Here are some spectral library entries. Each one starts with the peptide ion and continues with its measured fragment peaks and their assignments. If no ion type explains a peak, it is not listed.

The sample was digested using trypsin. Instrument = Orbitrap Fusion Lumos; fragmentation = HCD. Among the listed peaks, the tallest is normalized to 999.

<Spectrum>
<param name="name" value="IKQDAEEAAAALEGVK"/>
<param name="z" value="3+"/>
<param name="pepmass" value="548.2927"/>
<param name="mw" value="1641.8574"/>
<x>102.055 115.087 129.103 130.087 143.082 147.113 201.088 259.094 303.204 407.702 432.247 443.223 478.740 545.332 556.311 616.369 685.355 687.406 758.443 814.397 829.481 885.434 956.471 958.519</x>
<intensity>207 164 427 76 136 153 116 63 215 164 206 186 69 441 83 828 174 999 615 262 233 286 155 70</intensity>
<assignment>"imm E" "internal-AA-CO" "y1-H2O" "y1-NH3" "internal-AA" "y1" "internal-AE" "internal-EE" "y3" "b7 2+" "y4" "b8 2+" "b9 2+" "y5" "b5" "y6" "b6" "y7" "y8" "b7" "y9" "b8" "b9" "y10"</assignment>
</Spectrum>
How sure: 99%

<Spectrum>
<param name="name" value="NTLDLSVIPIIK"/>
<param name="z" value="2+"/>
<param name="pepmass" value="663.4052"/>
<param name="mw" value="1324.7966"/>
<x>129.103 130.087 147.113 183.150 188.104 198.088 201.124 211.145 216.099 229.119 260.198 311.173 324.230 329.184 330.167 426.200 427.184 444.211 470.336 583.420 682.488 769.521 882.605 997.631 1110.716</x>
<intensity>210 71 128 180 376 159 82 153 433 79 201 138 130 82 80 97 81 169 999 172 137 365 187 277 114</intensity>
<assignment>"y1-H2O" "y1-NH3" "y1" "internal-IP-CO" "a2" "b2-H2O" "internal-LS" "internal-IP" "b2" "internal-LD" "y2" "b3-H2O" "internal-IPI" "b3" "internal-TLD" "b4-H2O" "b4-NH3" "b4" "y4" "y5" "y6" "y7" "y8" "y9" "y10"</assignment>
</Spectrum>
How sure: 99%

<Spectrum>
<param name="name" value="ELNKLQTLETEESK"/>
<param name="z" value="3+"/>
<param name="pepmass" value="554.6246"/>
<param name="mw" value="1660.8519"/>
<x>129.103 147.113 215.140 234.146 492.232 580.348 593.280 704.312 708.409 710.372 722.323 809.454 835.407 936.454</x>
<intensity>491 271 505 303 160 245 630 268 215 192 999 263 212 284</intensity>
<assignment>"y1-H2O" "y1" "a2" "y2" "y4" "b5-H2O" "y5" "y6-H2O" "b6-H2O" "y12 2+" "y6" "b7-H2O" "y7" "y8"</assignment>
</Spectrum>
How sure: 99%

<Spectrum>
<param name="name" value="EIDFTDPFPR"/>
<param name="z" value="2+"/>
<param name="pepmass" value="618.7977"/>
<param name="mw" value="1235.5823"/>
<x>86.097 102.055 120.081 175.120 215.140 225.124 235.109 243.135 263.104 272.173 340.152 358.162 516.295 588.269 631.323 732.370 879.438 994.466</x>
<intensity>455 69 714 95 642 113 161 134 116 127 182 67 999 62 147 275 142 319</intensity>
<assignment>"imm L/I" "a1" "imm F" "y1" "a2" "b2-H2O" "internal-DF-CO" "b2" "internal-DF" "y2" "b3-H2O" "b3" "y4" "b5-H2O" "y5" "y6" "y7" "y8"</assignment>
</Spectrum>
How sure: 99%

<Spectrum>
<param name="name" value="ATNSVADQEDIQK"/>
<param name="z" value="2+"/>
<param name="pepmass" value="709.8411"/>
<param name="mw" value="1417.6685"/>
<x>129.103 130.087 145.098 147.113 173.093 202.083 258.146 269.125 275.172 356.158 374.168 388.257 455.227 503.287 760.385 875.412 946.449 1045.517 1132.550</x>
<intensity>307 110 128 181 315 178 168 106 167 370 175 134 134 164 171 323 999 216 133</intensity>
<assignment>"y1-H2O" "y1-NH3" "a2" "y1" "b2" "internal-NS" "y2-NH3" "b3-H2O" "y2" "b4-H2O" "b4" "y3" "b5-H2O" "y4" "y6" "y7" "y8" "y9" "y10"</assignment>
</Spectrum>
How sure: 99%